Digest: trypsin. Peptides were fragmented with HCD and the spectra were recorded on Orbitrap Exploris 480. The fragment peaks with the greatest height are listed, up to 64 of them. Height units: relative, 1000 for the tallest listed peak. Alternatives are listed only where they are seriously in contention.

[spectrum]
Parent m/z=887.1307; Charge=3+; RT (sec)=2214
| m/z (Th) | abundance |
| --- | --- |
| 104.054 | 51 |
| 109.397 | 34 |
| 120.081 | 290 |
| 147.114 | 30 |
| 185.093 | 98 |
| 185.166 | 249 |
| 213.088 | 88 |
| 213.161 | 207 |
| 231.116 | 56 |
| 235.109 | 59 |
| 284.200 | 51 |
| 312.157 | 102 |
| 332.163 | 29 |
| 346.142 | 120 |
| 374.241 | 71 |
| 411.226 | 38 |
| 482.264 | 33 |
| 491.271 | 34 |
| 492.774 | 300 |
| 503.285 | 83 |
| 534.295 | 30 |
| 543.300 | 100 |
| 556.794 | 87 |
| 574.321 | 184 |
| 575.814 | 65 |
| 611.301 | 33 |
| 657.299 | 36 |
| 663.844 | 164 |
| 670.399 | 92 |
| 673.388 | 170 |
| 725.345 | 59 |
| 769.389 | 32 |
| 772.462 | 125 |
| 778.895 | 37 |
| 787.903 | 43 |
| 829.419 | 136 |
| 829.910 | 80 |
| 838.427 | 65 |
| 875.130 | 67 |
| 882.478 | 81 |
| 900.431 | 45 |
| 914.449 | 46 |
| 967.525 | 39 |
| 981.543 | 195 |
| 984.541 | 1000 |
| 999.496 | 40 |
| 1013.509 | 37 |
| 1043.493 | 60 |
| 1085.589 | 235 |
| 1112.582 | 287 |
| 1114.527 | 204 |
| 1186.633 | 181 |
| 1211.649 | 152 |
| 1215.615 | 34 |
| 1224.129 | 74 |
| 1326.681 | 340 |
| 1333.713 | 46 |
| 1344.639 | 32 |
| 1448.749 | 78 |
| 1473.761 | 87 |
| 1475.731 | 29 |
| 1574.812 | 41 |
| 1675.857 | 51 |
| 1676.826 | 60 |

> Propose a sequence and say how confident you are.
VLAETRPDVMVDFTTPDVVAENIK
Estimated probability: 0.99
Competing matches: none in contention

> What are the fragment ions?
imm M = 104.05, imm F = 120.08, y1 = 147.11, int(PD-CO) = 185.09, a2 = 185.17, int(PD) = 213.09, b2 = 213.16, int(VM) = 231.12, b3 = 284.20, int(PDV) = 312.16, y3 = 374.24, int(PDVV) = 411.23, b9-H2O 2+ = 482.26, b9 2+ = 491.27, y9 2+ = 492.77, y4 = 503.29, y10-H2O 2+ = 534.30, y10 2+ = 543.30, b10 2+ = 556.79, y5 = 574.32, int(PDVMVD) = 657.30, b12 2+ = 663.84, b6 = 670.40, y6 = 673.39, y7 = 772.46, b14-H2O 2+ = 778.90, b14 2+ = 787.90, b15-H2O 2+ = 829.42, b15-NH3 2+ = 829.91, b15 2+ = 838.43, b8 = 882.48, y9-NH3 = 967.53, b9 = 981.54, y9 = 984.54, y10 = 1085.59, b10 = 1112.58, y11 = 1186.63, b11 = 1211.65, y22-NH3 2+ = 1215.62, y22 2+ = 1224.13, b12 = 1326.68, y12 = 1333.71, y13 = 1448.75, b13 = 1473.76, b14 = 1574.81, b15 = 1675.86

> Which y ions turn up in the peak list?
y1, y3, y4, y5, y6, y7, y9, y10, y11, y12, y13 and y22.